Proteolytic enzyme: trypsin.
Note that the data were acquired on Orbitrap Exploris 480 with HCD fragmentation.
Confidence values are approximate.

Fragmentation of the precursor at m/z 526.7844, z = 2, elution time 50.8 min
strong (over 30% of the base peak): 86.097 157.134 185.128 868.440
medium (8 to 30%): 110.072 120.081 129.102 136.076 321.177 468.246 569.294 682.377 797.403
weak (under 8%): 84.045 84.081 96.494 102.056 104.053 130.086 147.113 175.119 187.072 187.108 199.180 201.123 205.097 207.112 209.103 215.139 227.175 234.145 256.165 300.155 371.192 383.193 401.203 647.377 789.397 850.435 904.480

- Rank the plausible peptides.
  ALADLTFSSK
Match probability: 0.99

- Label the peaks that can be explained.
  84.081 (K-NH3 immonium), 86.097 (L/I immonium), 120.081 (F immonium), 129.102 (y1-H2O), 130.086 (y1-NH3), 147.113 (y1), 157.134 (a2), 185.128 (b2), 187.072 (internal AD), 215.139 (internal LT), 234.145 (y2), 256.165 (b3), 300.155 (internal LAD), 321.177 (y3), 371.192 (b4), 401.203 (internal ADLT), 468.246 (y4), 569.294 (y5), 682.377 (y6), 797.403 (y7), 850.435 (y8-H2O), 868.440 (y8)

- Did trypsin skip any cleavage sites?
  It has none.

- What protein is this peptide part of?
  Large ribosomal subunit protein uL22 (rplV, A1B032), residues 44 to 53.